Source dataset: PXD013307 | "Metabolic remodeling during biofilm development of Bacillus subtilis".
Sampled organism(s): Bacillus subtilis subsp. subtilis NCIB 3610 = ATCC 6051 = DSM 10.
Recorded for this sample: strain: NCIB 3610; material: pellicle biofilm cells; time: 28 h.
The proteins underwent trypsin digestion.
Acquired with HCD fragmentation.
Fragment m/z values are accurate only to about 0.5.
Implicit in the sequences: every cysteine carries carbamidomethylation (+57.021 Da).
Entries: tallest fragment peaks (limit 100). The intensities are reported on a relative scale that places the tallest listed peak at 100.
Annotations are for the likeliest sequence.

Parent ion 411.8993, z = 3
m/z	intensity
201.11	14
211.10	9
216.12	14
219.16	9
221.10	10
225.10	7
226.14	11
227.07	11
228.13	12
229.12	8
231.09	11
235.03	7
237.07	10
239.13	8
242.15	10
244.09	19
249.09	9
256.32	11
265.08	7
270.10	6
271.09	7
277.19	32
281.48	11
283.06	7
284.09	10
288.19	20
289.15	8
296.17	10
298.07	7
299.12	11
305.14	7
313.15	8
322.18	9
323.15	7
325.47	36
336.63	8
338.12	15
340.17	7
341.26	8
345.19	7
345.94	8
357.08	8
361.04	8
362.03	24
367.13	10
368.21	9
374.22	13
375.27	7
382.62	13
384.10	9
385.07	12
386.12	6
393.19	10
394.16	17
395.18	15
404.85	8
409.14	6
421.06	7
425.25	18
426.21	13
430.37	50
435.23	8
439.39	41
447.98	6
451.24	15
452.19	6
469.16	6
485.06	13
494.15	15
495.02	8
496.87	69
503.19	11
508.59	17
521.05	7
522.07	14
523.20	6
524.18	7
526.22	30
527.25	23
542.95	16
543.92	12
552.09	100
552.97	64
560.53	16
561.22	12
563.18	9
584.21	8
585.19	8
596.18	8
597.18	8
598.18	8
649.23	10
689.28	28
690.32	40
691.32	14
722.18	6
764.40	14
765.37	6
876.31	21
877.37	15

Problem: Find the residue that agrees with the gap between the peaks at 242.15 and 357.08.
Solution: They sit 114.93 apart, and that matches aspartate (D) (residue mass 115.03).

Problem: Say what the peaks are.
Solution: {"338.12": "y2", "451.24": "y3", "649.23": "y4", "325.47": "y4(2+)", "764.40": "y5", "382.62": "y5(2+)", "439.39": "y6(2+)", "496.87": "y7(2+)", "242.15": "b2", "357.08": "b3", "585.19": "b5", "430.37": "y6-H2O(2+)", "225.10": "b2-NH3", "340.17": "b3-NH3"}

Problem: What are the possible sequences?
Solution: LQDLDK[Butyryl]LYR
Match probability: 0.90
Other possibilities: nothing close

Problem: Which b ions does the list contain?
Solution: b2, b3 and b5.

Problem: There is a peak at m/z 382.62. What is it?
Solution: The signal at m/z 382.62 is annotated y5(2+): the last 5 residues (DKLYR), charge 2+.